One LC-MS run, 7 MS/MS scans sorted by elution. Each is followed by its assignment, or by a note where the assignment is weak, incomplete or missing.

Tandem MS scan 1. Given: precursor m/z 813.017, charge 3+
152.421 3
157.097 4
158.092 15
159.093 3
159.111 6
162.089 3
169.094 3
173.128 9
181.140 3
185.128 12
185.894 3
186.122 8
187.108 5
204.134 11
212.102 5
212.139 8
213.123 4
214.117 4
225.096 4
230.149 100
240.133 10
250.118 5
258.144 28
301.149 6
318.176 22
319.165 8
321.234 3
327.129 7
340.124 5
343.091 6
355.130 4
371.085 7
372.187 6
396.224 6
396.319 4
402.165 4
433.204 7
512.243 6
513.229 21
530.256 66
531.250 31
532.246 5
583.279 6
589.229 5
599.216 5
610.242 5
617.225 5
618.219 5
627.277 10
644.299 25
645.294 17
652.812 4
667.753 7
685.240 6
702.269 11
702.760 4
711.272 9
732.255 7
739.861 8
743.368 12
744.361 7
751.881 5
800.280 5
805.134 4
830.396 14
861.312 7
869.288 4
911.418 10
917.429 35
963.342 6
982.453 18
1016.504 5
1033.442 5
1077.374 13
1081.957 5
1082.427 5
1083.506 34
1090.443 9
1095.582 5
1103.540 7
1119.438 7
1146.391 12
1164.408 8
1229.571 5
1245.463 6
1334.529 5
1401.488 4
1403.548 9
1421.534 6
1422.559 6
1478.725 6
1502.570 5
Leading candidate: (+57.02)-TVNYDSHDETDSVSSVNPDNGK
Chance of being right: 70%
Measured neutral mass: 2436.029 Da
Peak labels:
186.12 → y2-H2O
187.11 → y2-NH3
204.13 → y2
212.10 → internal NP
214.12 → internal VN
225.10 → internal SH
230.15 → a2
240.13 → b2-H2O
258.14 → b2
301.15 → y3-NH3
318.18 → y3
327.13 → internal NPD
340.12 → internal DSH
372.19 → b3
433.20 → y4
512.24 → y5-H2O
513.23 → y5-NH3
530.26 → y5
610.24 → b10 2+
627.28 → y6-NH3
644.30 → y6
667.75 → b11 2+
702.27 → b12-H2O 2+
702.76 → b12-NH3 2+
711.27 → b12 2+
743.37 → y7
830.40 → y8
917.43 → y9
1016.50 → y10
1033.44 → y19 2+
1090.44 → y20 2+
1103.54 → y11
1334.53 → b11
1403.55 → b12-H2O
1421.53 → b12

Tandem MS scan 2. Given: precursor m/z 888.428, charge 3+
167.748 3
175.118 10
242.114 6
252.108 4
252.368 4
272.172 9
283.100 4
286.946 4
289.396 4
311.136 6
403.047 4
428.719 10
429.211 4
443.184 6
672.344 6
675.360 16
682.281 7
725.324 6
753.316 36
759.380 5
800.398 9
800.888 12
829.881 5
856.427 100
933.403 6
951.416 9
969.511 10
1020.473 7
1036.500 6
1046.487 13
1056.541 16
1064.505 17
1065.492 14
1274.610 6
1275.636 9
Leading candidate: SDEVNHAPTIPGSSNTSLPSQSNAPR
Chance of being right: 90%
Backbone bonds with an ion: 11 of 25
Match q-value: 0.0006
Measured neutral mass: 2662.262 Da
Peak labels:
175.12 → y1
242.11 → internal PGS
252.11 → internal NH
272.17 → y2
428.72 → y8 2+
672.34 → y6
682.28 → b6
725.32 → a7
753.32 → b7
759.38 → y7
800.40 → y16 2+
856.43 → y8
933.40 → b9-H2O
951.42 → b9
969.51 → y9
1036.50 → a10
1046.49 → b10-H2O
1056.54 → y10
1064.51 → b10

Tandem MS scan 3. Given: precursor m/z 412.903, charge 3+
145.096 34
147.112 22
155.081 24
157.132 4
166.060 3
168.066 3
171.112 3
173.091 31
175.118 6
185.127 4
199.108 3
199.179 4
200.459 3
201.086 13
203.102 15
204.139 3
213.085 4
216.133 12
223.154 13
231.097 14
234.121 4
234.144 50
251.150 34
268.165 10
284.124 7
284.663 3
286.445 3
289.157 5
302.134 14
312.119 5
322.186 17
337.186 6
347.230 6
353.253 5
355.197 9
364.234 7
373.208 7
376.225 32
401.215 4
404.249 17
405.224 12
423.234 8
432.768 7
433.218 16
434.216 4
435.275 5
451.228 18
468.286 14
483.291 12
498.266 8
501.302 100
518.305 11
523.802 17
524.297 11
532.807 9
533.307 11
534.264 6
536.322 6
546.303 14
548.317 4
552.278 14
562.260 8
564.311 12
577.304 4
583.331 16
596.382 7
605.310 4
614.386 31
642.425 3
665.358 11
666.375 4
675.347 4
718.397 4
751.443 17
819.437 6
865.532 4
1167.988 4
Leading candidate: ATEALHLPGISK
Chance of being right: 99%
Backbone bonds with an ion: 11 of 11
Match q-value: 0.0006
Measured neutral mass: 1235.687 Da
Termini: one end was not made by the enzyme
Peak labels:
145.10 → a2
147.11 → y1
155.08 → b2-H2O
157.13 → internal AL-CO
171.11 → internal GI
173.09 → b2
185.13 → internal AL
201.09 → internal EA
203.10 → internal TE-CO
213.09 → internal TE-H2O
216.13 → y2-H2O
223.15 → internal LH-CO
231.10 → internal TE
234.14 → y2
251.15 → internal LH
268.17 → internal LPG
284.12 → b3-H2O
302.13 → b3
322.19 → internal ALH
347.23 → y3
355.20 → internal PGIS
364.23 → internal LHL
376.23 → y7 2+
404.25 → y4
405.22 → internal HLPG
432.77 → y8 2+
451.23 → internal EALH
468.29 → y9 2+
483.29 → y5-H2O
501.30 → y5
523.80 → y10-H2O 2+
524.30 → y10-NH3 2+
532.81 → y10 2+
533.31 → y10 2+ iso1
583.33 → y11 2+
614.39 → y6
751.44 → y7

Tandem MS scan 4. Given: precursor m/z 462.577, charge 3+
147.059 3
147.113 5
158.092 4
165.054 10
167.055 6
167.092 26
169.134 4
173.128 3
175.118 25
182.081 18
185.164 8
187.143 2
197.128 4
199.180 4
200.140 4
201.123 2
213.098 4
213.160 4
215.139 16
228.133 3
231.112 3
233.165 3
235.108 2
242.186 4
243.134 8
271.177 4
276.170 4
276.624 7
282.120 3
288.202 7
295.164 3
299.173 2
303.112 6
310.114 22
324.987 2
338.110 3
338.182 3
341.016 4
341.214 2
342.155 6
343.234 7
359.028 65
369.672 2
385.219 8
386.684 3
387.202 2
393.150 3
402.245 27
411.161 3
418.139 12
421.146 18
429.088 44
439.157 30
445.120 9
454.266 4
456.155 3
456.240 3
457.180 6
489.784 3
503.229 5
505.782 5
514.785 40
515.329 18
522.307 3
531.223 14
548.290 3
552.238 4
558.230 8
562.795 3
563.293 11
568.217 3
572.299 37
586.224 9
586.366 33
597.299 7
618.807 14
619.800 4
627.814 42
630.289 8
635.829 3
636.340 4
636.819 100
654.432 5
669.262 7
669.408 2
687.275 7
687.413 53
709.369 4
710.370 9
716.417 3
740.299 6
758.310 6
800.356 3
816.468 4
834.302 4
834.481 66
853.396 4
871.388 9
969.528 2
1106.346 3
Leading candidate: IEDH(+57.02)FTALNLR
Chance of being right: 75%
Measured neutral mass: 1384.709 Da
Peak labels:
158.09 → y1-NH3
175.12 → y1
200.14 → internal LN-CO
215.14 → a2
228.13 → internal LN
243.13 → b2
271.18 → y2-NH3
276.62 → b4 2+
282.12 → internal DH(+57.02)-CO
288.20 → y2
299.17 → internal ALN
310.11 → internal DH(+57.02)
342.16 → internal H(+57.02)F
385.22 → y3-NH3
402.25 → y3
421.15 → internal EDH(+57.02)-H2O
439.16 → internal EDH(+57.02)
457.18 → internal DH(+57.02)F
505.78 → y8-H2O 2+
514.79 → y8 2+
515.33 → y4
552.24 → b4
558.23 → internal DH(+57.02)FT
563.29 → y9-H2O 2+
572.30 → y9 2+
586.22 → internal EDH(+57.02)F
586.37 → y5
597.30 → b10-H2O 2+
627.81 → y10-H2O 2+
636.82 → y10 2+
669.41 → y6-H2O
687.41 → y6
800.36 → b6
816.47 → y7-H2O
834.48 → y7
871.39 → b7

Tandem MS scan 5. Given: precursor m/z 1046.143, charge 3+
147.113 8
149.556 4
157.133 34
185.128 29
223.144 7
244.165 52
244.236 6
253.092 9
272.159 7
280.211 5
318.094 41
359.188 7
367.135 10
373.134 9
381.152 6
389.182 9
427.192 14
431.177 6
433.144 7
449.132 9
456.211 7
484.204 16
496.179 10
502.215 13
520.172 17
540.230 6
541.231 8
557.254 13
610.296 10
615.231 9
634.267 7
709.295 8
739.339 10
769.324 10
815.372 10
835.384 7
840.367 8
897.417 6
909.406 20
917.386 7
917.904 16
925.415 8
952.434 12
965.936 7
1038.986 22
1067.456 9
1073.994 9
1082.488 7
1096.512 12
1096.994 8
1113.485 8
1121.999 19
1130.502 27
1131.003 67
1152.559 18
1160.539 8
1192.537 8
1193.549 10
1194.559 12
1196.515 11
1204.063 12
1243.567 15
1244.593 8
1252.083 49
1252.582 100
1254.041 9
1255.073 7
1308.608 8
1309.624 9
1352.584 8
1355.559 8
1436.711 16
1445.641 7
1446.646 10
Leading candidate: ALSDDMPSGANPYQHDGAGVSLNVENHDPK at M+1
Chance of being right: 85%
Also possible: ALSDDMPSGAN(+0.98)PYQHDGAGVSLNVENHDPK (prob. 5%)
The extra dalton could be deamidation or an isotope peak.
Backbone bonds with an ion: 13 of 29
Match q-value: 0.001
Measured neutral mass: 3135.407 Da (M+1 peak)
Peak labels, taking the likeliest candidate:
147.11 → y1
157.13 → a2
185.13 → b2
244.17 → y2
272.16 → b3
318.09 → internal SDD
359.19 → y3
367.14 → internal NHD
381.15 → internal QHD
389.18 → internal PYQ
427.19 → internal PSGAN
431.18 → internal LSDD
449.13 → internal SDDM
484.20 → b5-H2O
496.18 → internal ENHD
502.22 → b5
610.30 → y5
739.34 → y6
952.43 → y8
1038.99 → y19 2+
1152.56 → y10
1194.56 → y23-H2O 2+
1243.57 → y24-NH3 2+
1252.08 → y24 2+
1252.58 → y24 2+ iso1
1255.07 → b25-NH3 2+
1308.61 → y25-H2O 2+
1436.71 → y14
1446.65 → b28 2+

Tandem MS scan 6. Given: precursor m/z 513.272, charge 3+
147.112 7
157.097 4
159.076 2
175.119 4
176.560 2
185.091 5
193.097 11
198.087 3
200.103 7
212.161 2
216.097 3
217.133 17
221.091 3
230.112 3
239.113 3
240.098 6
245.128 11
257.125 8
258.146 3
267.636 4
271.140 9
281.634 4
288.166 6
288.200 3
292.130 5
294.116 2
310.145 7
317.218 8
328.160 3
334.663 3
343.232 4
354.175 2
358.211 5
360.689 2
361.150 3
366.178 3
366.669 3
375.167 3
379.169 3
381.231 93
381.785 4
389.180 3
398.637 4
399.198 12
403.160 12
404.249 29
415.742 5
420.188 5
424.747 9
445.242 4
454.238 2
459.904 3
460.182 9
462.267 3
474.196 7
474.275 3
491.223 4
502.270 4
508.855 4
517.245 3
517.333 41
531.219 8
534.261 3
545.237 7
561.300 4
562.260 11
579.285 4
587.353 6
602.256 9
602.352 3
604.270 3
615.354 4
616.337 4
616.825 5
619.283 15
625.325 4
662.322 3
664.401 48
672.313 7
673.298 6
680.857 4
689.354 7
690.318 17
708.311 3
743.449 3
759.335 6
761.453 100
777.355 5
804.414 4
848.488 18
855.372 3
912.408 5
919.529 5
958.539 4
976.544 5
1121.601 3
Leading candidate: AAQQYGASPFLSGLK
Chance of being right: 99%
Backbone bonds with an ion: 11 of 14
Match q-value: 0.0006
Measured neutral mass: 1536.794 Da
Termini: one end was not made by the enzyme
Peak labels:
147.11 → y1
157.10 → internal SP-CO
159.08 → internal AS
185.09 → internal SP
193.10 → internal YG-CO
198.09 → internal GAS-H2O
200.10 → internal AQ
216.10 → internal GAS
217.13 → internal PF-CO
221.09 → internal YG
245.13 → internal PF
257.13 → internal QQ
258.15 → internal LSG
271.14 → b3
292.13 → internal QY
317.22 → y3
328.16 → internal AQQ
358.21 → internal PFL
381.23 → y7 2+
399.20 → b4
404.25 → y4
415.74 → y8-H2O 2+
420.19 → internal QQY
424.75 → y8 2+
445.24 → internal SPFL
491.22 → internal AQQY
517.33 → y5
545.24 → b5-NH3
561.30 → y11-H2O 2+
562.26 → b5
602.26 → b6-NH3
619.28 → b6
662.32 → a7
664.40 → y6
672.31 → b7-H2O
673.30 → b7-NH3
689.35 → y13-H2O 2+
690.32 → b7
743.45 → y7-H2O
759.34 → b8-H2O
761.45 → y7
777.36 → b8
848.49 → y8
919.53 → y9
958.54 → y10-H2O
976.54 → y10
1121.60 → y11-H2O

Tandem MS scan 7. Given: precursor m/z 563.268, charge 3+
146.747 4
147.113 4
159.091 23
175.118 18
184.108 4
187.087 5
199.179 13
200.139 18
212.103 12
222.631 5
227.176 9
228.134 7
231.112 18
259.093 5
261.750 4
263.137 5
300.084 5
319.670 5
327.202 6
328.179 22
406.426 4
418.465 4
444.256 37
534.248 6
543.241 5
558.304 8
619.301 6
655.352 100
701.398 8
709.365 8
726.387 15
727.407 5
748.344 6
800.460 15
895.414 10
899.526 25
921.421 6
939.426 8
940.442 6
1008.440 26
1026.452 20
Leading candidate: ILMEEC(+57.02)WAPNPTAR
Chance of being right: 90%
Backbone bonds with an ion: 6 of 13
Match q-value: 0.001
Measured neutral mass: 1686.782 Da
Peak labels:
159.09 → W immonium
175.12 → y1
184.11 → internal PN-CO
199.18 → a2
212.10 → internal PN
222.63 → y4 2+
227.18 → b2
259.09 → internal EE
319.67 → y6-NH3 2+
328.18 → y6 2+
444.26 → y4
558.30 → y5
655.35 → y6
709.37 → y7-NH3
726.39 → y7

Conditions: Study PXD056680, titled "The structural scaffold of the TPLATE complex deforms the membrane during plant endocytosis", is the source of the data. Sample from Arabidopsis thaliana. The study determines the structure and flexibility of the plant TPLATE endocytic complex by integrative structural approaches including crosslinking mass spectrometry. Peptides were produced with trypsin as the protease.